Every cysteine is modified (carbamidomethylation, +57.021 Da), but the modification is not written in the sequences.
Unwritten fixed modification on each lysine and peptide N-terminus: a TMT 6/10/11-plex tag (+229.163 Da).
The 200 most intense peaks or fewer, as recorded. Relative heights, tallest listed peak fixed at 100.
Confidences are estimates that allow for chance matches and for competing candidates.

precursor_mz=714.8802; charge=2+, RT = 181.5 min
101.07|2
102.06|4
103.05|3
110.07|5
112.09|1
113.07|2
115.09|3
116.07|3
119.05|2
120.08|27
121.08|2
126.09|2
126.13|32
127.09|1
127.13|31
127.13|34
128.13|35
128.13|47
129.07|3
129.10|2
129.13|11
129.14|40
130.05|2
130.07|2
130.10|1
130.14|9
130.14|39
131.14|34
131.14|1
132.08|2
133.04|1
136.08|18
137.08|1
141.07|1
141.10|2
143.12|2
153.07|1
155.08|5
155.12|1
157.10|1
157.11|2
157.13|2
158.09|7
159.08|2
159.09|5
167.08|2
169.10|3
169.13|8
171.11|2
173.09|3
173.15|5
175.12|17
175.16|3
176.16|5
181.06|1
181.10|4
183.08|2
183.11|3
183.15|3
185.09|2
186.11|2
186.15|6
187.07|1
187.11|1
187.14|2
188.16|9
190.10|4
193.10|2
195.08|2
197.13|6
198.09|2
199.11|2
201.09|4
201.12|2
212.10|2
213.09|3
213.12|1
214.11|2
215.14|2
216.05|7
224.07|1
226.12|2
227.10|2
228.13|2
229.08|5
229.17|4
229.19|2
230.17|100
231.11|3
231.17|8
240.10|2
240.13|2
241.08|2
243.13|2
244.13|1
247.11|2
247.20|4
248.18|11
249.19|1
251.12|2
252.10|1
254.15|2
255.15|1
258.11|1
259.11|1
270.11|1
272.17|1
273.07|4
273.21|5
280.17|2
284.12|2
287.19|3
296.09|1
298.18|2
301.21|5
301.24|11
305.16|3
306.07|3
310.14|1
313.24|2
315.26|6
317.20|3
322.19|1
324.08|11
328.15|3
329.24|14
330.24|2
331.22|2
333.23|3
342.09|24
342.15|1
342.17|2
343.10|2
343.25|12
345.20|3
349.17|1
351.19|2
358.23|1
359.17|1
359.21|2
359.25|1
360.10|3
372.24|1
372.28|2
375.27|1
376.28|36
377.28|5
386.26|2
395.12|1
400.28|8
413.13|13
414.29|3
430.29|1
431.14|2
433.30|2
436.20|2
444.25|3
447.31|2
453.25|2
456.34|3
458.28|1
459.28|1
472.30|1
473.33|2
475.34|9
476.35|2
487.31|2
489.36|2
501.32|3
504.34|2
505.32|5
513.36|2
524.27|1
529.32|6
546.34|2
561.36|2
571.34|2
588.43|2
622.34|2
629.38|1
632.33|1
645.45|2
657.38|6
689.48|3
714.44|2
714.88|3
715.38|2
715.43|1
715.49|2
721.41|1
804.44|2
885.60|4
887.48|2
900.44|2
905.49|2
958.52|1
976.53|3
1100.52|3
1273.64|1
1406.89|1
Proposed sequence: VAEQFTAMFR [0.99]
Modified residues: only the fixed ones | Chemical formula: C62[13C]4H102N15[15N]O17S | Calculated mass: 1427.7434 Da | Intensity explained: 53% | Bond coverage: 9 of 9 | Neutral mass: 1427.746 Da | Order not fixed by the main ion series: none
Interpreted peaks:
- immonium Q, 101.07
- immonium E, 102.06
- immonium R-NH3, 112.09
- immonium F, 120.08
- immonium F M+1, 121.08
- reporter ion, 126.13
- reporter ion, 127.13
- reporter ion, 127.13
- reporter ion, 128.13
- reporter ion, 128.13
- reporter ion, 129.13
- reporter ion, 129.14
- reporter ion, 130.14
- reporter ion, 130.14
- reporter ion, 131.14
- reporter ion, 131.14
- y1-H2O, 157.11
- y1-NH3, 158.09
- y1, 175.12
- cleaved tag, 230.17
- cleaved tag M+1, 231.17
- a1, 301.24
- y2-NH3, 305.16
- y2, 322.19
- b1, 329.24
- b1 M+1, 330.24
- a2, 372.28
- b2, 400.28
- y3-NH3, 436.20
- a3, 501.32
- y4, 524.27
- b3, 529.32
- a4, 629.38
- b4, 657.38
- parent^2+, 714.88
- parent^2+ M+1, 715.38
- b5, 804.44
- b6-H2O, 887.48
- y7, 900.44
- b6, 905.49
- b7-H2O, 958.52
- b7, 976.53
- y9, 1100.52

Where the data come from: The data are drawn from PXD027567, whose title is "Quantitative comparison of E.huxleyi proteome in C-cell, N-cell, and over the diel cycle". In terms of species, the sample is from Emiliania huxleyi. Digestion enzyme: trypsin. Data were collected with HCD fragmentation on Q Exactive HF.